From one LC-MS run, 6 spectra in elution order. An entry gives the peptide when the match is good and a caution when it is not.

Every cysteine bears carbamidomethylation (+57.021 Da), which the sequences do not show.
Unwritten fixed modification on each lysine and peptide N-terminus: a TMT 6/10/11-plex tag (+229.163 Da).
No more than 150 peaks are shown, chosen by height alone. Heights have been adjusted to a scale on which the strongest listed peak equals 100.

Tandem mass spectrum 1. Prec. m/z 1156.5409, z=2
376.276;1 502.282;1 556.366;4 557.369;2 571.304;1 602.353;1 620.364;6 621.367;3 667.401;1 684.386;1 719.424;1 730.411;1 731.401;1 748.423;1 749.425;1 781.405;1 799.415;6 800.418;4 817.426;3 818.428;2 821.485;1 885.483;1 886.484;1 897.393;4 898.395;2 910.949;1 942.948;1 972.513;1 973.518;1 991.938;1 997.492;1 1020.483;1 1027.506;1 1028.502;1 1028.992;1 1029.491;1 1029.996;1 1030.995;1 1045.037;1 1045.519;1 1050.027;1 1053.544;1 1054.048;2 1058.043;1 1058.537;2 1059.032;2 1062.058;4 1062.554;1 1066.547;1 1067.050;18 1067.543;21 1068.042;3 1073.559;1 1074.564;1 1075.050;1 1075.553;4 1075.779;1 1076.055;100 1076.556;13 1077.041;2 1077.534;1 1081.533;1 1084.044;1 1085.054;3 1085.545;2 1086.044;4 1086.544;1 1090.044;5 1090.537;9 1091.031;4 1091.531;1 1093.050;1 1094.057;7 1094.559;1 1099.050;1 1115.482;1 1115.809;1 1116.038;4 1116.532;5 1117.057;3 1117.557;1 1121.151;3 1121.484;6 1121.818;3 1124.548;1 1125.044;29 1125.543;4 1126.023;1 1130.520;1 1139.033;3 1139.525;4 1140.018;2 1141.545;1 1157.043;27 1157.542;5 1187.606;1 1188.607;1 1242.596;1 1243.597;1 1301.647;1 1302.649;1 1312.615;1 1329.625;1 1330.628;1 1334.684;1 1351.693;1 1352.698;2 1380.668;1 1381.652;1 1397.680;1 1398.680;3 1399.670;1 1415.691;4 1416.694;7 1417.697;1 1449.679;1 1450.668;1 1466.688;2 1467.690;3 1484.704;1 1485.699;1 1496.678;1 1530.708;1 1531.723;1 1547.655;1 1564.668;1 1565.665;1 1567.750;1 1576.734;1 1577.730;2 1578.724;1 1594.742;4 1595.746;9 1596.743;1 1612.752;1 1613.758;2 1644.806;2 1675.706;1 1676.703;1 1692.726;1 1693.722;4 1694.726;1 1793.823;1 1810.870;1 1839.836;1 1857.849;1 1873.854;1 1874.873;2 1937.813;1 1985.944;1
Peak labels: y1 +K at 376.28; y3 +PM(ox) at 620.36; y4 +Q at 748.42; y5 +H at 885.48; y6 +S at 972.51; y7 +T at 1073.56; y8 +N at 1187.61; y9 +N at 1301.65; y10 +N at 1415.69; y11 +D at 1530.71; b4 at 502.28; b7 +S(ph)LD at 897.39; b13 at 1564.67; b14 +Q at 1692.73; y3-CH4SO at 556.37; y3-H2O at 602.35; y4-H2O at 730.41; y4-NH3 at 731.40; y5-CH4SO at 821.49; y10-CH4SO at 1351.69; y10-H2O at 1397.68; b5-H3PO4 at 571.30; b6-H3PO4 at 684.39; b7-H3PO4 at 799.42; b9-H3PO4 at 1027.51; b10-H3PO4 at 1141.55; b11-H3PO4 at 1242.60; b12-H3PO4 at 1329.63; b13-H3PO4 at 1466.69; b14-H3PO4 at 1594.74; b14-NH3 at 1675.71; p-CH4SO^2 at 1124.55; y3-CH4SO iso1 at 557.37; y3 iso1 at 621.37; y4 iso1 at 749.43; b7-H3PO4 iso1 at 800.42; y5 iso1 at 886.48; b7 iso1 at 898.40; y6 iso1 at 973.52; b9-H3PO4 iso1 at 1028.50; y7 iso1 at 1074.56; b11-H3PO4 iso1 at 1243.60; y9 iso1 at 1302.65; b12-H3PO4 iso1 at 1330.63; y10-CH4SO iso1 at 1352.70; y10 iso1 at 1416.69; y10 iso2 at 1417.70; b14-NH3 iso1 at 1676.70
First choice: TGGGS(ph)LDNNNTSHQPM(ox)K
P(correct): 70%
Alternative assignments: T(ph)GGGSLDNNNTSHQPM(ox)K 20%
Localization is not certain.
Protein match: Chromodomain-helicase-DNA-binding protein 1 homolog, putative (PF3D7_1023900, Q8IJG6) | Position in protein: 310-326

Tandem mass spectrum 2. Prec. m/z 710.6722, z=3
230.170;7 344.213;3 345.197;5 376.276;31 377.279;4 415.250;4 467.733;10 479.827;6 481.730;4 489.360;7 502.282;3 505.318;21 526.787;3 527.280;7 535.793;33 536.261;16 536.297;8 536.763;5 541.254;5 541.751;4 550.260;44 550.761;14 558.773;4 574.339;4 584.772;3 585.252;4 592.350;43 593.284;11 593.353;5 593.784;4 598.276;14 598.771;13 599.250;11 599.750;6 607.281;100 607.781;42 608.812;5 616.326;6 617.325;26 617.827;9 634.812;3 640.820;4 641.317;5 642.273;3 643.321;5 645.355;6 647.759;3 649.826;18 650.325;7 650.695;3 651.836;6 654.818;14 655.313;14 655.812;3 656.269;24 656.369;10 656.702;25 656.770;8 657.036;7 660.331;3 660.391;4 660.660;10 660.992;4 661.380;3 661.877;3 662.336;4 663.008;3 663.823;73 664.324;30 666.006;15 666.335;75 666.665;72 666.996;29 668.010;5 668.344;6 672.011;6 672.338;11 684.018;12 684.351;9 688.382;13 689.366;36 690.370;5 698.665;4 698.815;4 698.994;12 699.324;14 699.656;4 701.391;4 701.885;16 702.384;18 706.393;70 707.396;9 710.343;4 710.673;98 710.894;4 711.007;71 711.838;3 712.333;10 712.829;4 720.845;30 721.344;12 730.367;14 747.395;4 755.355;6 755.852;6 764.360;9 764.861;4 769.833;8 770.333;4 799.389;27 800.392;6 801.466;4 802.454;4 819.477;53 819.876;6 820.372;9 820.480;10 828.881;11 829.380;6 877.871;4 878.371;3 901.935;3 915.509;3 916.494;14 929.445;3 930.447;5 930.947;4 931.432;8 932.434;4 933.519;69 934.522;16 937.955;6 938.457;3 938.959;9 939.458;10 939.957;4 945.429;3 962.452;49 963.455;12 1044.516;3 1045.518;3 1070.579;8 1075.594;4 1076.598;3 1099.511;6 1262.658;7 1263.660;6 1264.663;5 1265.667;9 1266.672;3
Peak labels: y1 +K at 376.28; y2 +E at 505.32; y3 +S at 592.35; y4 +N at 706.39; y5 +I at 819.48; y6 +N at 933.52; y7 +H at 1070.58; y7^2 at 535.79; y8^2 +Y at 617.33; b1 +N at 344.21; b2 +A at 415.25; b3 +S at 502.28; b4 +N at 616.33; b5 +N at 730.37; b8^2 +S(ph)YH at 599.25; b9^2 +N at 656.27; b11^2 +IN at 769.83; b13^2 +SE at 877.87; y3-H2O at 574.34; y4-H2O at 688.38; y4-NH3 at 689.37; y5-H2O at 801.47; y5-NH3 at 802.45; y6-H2O at 915.51; y6-NH3 at 916.49; y7-H2O^2 at 526.79; y7-NH3^2 at 527.28; y8-NH3^2 at 608.81; y9-H3PO4^2 at 651.84; b6-H3PO4 at 799.39; b7-H3PO4 at 962.45; b8-H3PO4 at 1099.51; b8-H3PO4^2 at 550.26; b9-H3PO4^2 at 607.28; b9-NH3^2 at 647.76; b10-H3PO4^2 at 663.82; b11-H3PO4^2 at 720.85; b12-H3PO4^2 at 764.36; b13-H3PO4^2 at 828.88; p^3 at 710.67; intact tag at 230.17; y1 iso1 at 377.28; y7^2 iso1 at 536.30; b8-H3PO4^2 iso1 at 550.76; y3 iso1 at 593.35; b8^2 iso1 at 599.75; b9-H3PO4^2 iso1 at 607.78; y8^2 iso1 at 617.83; b9^2 iso1 at 656.77; b10-H3PO4^2 iso1 at 664.32; y4-NH3 iso1 at 690.37; y4 iso1 at 707.40; p^3 iso1 at 711.01; b11-H3PO4^2 iso1 at 721.34; b12-H3PO4^2 iso1 at 764.86; b11^2 iso1 at 770.33; b6-H3PO4 iso1 at 800.39; y5 iso1 at 820.48; b13-H3PO4^2 iso1 at 829.38; b13^2 iso1 at 878.37; y6 iso1 at 934.52; b7-H3PO4 iso1 at 963.46
First choice: NASNNS(ph)YHNINSEK
P(correct): 99%
Protein match: TOG domain-containing protein (PF3D7_1322200, A0A5K1K9E8) | Position in protein: 3306-3319

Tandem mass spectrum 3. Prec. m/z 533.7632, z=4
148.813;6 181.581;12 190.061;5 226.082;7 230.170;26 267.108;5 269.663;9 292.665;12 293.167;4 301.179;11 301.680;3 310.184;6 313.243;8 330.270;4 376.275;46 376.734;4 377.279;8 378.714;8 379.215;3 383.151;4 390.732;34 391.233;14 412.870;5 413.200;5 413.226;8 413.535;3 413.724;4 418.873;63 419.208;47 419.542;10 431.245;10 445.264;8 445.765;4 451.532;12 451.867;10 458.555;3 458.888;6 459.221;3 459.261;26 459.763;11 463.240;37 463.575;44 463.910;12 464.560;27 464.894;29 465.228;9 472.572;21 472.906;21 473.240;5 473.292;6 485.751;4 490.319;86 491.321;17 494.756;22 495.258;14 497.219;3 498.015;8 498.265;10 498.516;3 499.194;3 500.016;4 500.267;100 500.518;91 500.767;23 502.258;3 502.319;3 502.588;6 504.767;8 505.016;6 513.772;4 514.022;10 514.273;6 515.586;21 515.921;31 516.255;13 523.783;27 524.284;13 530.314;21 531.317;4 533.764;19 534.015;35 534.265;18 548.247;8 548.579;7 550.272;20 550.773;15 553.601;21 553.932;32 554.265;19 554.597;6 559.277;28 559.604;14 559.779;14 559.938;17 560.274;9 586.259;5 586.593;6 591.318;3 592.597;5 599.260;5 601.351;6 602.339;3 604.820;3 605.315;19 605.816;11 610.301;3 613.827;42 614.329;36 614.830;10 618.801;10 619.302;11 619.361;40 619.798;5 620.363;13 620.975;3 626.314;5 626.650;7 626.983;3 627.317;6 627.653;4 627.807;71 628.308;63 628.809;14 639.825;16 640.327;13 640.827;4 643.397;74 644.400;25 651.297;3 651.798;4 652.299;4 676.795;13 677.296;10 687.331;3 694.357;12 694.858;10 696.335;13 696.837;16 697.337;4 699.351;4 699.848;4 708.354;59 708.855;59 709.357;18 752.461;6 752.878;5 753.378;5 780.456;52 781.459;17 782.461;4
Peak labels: y1 +K at 376.28; y2 +N at 490.32; y3 +E at 619.36; y3^2 at 310.18; y4^2 +H at 378.71; y8^2 at 676.80; y8^3 at 451.53; y9^3 +H at 497.22; b2 +NS at 431.25; b3 +V at 530.31; b4 +L at 643.40; b5 +H at 780.46; b5^2 at 390.73; b6^2 +H at 459.26; b7^2 +E at 523.78; b8^2 +Y at 605.32; b11^3 +S(ph)HE at 548.25; b12^3 +N at 586.26; y2-NH3 at 473.29; y3-H2O at 601.35; y3-NH3 at 602.34; y3-H2O^2 at 301.18; y5-H3PO4^2 at 413.23; y6-H3PO4^2 at 494.76; y7-H3PO4^2 at 559.28; y7-H2O^2 at 599.26; y8-H3PO4^2 at 627.81; y9-H3PO4^2 at 696.34; y10-H3PO4^2 at 752.88; b9-H3PO4^2 at 639.83; b10-H3PO4^2 at 708.35; a3 at 502.32; a5 at 752.46; p^4 at 533.76; internal-HE at 267.11; intact tag at 230.17; y3-H2O^2 iso1 at 301.68; y1 iso1 at 377.28; y4^2 iso1 at 379.22; b5^2 iso1 at 391.23; y5-H3PO4^2 iso1 at 413.72; y8^3 iso1 at 451.87; b6^2 iso1 at 459.76; y2 iso1 at 491.32; y6-H3PO4^2 iso1 at 495.26; b7^2 iso1 at 524.28; b3 iso1 at 531.32; p^4 iso1 at 534.02; p^4 iso2 at 534.27; b11^3 iso1 at 548.58; y7-H3PO4^2 iso1 at 559.78; b12^3 iso1 at 586.59; b8^2 iso1 at 605.82; y3 iso1 at 620.36; y8-H3PO4^2 iso1 at 628.31; y8-H3PO4^2 iso2 at 628.81; b9-H3PO4^2 iso1 at 640.33; b9-H3PO4^2 iso2 at 640.83; b4 iso1 at 644.40; y8^2 iso1 at 677.30; y9-H3PO4^2 iso1 at 696.84; y9-H3PO4^2 iso2 at 697.34; b10-H3PO4^2 iso1 at 708.86; b10-H3PO4^2 iso2 at 709.36; y10-H3PO4^2 iso1 at 753.38; b5 iso1 at 781.46; b5 iso2 at 782.46
First choice: NSVLHHEYS(ph)HENK
P(correct): 99%
Protein match: Uncharacterized protein (PF3D7_1003000, Q8IK06) | Position in protein: 251-263

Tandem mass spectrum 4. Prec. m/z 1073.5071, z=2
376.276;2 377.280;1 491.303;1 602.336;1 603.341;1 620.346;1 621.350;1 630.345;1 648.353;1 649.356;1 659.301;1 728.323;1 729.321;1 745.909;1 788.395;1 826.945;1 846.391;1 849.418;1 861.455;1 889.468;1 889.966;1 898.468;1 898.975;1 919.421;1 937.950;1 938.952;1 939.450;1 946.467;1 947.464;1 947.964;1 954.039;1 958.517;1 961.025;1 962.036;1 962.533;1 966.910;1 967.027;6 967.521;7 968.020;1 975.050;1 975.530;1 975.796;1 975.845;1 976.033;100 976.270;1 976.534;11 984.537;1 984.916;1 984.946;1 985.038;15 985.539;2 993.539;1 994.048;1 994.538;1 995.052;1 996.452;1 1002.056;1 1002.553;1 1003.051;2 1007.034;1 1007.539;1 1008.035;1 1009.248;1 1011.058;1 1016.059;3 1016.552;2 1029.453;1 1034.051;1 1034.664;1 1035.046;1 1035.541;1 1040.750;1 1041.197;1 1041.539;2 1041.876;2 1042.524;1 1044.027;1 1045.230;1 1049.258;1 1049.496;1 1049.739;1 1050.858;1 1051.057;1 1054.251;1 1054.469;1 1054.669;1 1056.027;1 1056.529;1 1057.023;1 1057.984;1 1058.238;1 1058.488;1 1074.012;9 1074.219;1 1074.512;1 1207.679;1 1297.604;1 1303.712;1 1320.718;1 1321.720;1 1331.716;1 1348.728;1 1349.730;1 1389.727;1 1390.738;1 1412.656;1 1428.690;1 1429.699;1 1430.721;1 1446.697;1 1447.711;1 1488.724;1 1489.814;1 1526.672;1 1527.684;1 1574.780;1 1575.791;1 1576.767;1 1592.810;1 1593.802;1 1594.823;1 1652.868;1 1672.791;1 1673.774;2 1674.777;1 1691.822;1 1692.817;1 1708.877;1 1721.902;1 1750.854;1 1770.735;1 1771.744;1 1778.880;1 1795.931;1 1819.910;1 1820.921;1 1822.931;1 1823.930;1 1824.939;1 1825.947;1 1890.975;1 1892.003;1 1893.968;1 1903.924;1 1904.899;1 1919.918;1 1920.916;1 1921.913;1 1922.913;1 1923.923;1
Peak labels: y1 +K at 376.28; y2 +D at 491.30; y3 +E at 620.35; y5 +ND at 849.42; y7 +NK at 1320.72; b3 +S(ph)YV at 659.30; b6 +S(ph)NK at 1297.60; b8 +ND at 1526.67; b10 +ED at 1770.74; y3-H2O at 602.34; y7-NH3 at 1303.71; y8-H3PO4 at 1389.73; b4-H3PO4 at 728.32; b8-H3PO4 at 1428.69; b10-H3PO4 at 1672.79; y1 iso1 at 377.28; y3-H2O iso1 at 603.34; y3 iso1 at 621.35; b4-H3PO4 iso1 at 729.32
First choice: S(ph)YVS(ph)NKNDEDK
P(correct): 50%
Alternative assignments: anything else 50%

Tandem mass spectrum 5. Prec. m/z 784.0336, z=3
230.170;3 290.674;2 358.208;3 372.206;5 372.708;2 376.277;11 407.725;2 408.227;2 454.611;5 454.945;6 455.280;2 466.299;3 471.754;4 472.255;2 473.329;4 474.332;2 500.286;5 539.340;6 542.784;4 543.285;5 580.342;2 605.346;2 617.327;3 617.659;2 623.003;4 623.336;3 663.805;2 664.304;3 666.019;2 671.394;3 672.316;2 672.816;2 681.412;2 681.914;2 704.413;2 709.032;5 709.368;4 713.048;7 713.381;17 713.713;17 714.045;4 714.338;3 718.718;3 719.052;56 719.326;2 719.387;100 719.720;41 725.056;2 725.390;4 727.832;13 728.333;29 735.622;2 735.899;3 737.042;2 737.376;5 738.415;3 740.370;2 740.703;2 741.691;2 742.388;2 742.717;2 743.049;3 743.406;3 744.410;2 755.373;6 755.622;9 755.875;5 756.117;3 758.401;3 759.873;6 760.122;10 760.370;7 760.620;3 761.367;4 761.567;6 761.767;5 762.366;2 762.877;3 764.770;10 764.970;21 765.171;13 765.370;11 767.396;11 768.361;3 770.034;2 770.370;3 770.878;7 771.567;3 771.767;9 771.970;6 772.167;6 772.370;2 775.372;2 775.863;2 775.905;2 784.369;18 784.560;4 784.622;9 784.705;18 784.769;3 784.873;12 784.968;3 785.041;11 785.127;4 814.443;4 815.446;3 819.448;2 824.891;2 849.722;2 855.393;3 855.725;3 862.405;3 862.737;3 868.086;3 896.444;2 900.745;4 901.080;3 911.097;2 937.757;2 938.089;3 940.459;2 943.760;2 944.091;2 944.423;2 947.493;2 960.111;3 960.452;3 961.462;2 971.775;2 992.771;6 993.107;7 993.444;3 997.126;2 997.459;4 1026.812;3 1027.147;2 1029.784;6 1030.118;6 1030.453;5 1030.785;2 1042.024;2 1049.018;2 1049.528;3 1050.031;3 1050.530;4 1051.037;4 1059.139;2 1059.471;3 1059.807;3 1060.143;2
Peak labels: y1 +K at 376.28; y3 +ND at 605.35; y4 +V at 704.41; y5 +D at 819.45; y6 +Q at 947.49; y7^2 +H at 542.78; intact tag at 230.17
First choice: NLFS(ph)SQS(ph)IHQDVNDK
P(correct): 30%
Alternative assignments: NLFSS(ph)QS(ph)IHQDVNDK 30%; NLFS(ph)S(ph)QSIHQDVNDK 30%
Localization is not certain.
Protein match: Zinc finger protein, putative (PF3D7_0519600, Q8I3R4) | Position in protein: 564-578

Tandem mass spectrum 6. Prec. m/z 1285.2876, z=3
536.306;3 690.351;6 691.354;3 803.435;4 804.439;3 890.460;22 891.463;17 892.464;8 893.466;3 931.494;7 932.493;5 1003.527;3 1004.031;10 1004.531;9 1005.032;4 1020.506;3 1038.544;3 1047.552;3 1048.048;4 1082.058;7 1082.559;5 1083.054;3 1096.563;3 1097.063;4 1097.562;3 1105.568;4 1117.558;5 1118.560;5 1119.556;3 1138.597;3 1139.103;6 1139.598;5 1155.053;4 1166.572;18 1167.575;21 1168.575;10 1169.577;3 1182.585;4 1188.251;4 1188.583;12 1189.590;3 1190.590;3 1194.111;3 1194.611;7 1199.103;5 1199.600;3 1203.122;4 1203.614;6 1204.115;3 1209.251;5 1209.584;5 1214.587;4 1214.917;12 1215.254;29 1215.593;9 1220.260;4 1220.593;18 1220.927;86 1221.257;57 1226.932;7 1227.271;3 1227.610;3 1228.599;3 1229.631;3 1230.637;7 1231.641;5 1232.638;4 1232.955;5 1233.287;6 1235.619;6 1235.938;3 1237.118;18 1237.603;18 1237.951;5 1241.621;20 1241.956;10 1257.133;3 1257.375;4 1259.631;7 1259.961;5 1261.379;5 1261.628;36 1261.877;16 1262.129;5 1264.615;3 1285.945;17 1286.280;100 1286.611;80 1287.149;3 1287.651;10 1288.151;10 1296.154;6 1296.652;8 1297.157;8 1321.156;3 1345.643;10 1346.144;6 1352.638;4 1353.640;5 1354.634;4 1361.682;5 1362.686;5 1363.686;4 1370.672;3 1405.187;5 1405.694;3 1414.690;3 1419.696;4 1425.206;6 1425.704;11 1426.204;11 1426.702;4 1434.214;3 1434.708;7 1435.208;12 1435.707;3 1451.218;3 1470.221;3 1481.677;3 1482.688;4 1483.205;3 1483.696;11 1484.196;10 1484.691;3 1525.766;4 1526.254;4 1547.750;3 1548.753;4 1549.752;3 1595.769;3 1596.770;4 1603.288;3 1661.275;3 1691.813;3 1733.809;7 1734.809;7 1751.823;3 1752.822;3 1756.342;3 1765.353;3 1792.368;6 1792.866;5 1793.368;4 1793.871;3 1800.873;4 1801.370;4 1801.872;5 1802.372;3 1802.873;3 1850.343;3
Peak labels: y2 +CK at 536.31; y5 +PQE at 890.46; y7 +FE at 1166.57; y9 +AD at 1352.64; y10 +E at 1481.68; b4 at 690.35; b5 +I at 803.44; b6 +Q at 931.49; b8 +GE at 1117.56; b9 +I at 1230.64; b10 +M at 1361.68; b12 +GE at 1547.75; b14^2 +TK at 1003.53; b22^2 at 1482.69; b4 iso1 at 691.35; b5 iso1 at 804.44; y5 iso1 at 891.46; y5 iso2 at 892.46; y5 iso3 at 893.47; b6 iso1 at 932.49; b8 iso1 at 1118.56; b8 iso2 at 1119.56; y7 iso1 at 1167.58; y7 iso2 at 1168.58; y7 iso3 at 1169.58; b9 iso1 at 1231.64; b9 iso2 at 1232.64; y9 iso1 at 1353.64; y9 iso2 at 1354.63; b10 iso1 at 1362.69; b10 iso2 at 1363.69; b12 iso1 at 1548.75; b12 iso2 at 1549.75
First choice: ETTEIQGEIMGETKSS(ph)IEADFEPQECK
P(correct): 60%
Alternative assignments: ETTEIQGEIMGETKS(ph)SIEADFEPQECK 35%
Localization is not certain.
Protein match: Coronin (PF3D7_1251200, Q8I4S2) | Position in protein: 439-465

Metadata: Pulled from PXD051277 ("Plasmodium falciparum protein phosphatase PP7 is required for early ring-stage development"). The sample analysed here came from Plasmodium falciparum 3D7. Saponin-lysed schizont pellets, urea lysis, LysC/trypsin digestion, TMT10plex labelling and pooling, SMOAC (TiO2 then Fe-NTA) phosphopeptide enrichment, basic reversed-phase fractionation; Orbitrap Eclipse with HCD MS2 or SPS-MS3 acquisition. Experimental condition: strain: 3D7 DiCre PP7-HA:loxP; material: schizonts (saponin-lysed parasite pellet); medium: RPMI 1640 with Albumax II in human erythrocytes; extract: SMOAC phosphopeptide enrichment, basic reversed-phase fractionation; tmt channels: vehicle (DMSO) vs rapamycin-induced PP7 disruption, 5 each; fraction: fraction 4. Digest: trypsin. Mass spectrometer: Orbitrap Eclipse. Fragmentation method: CID.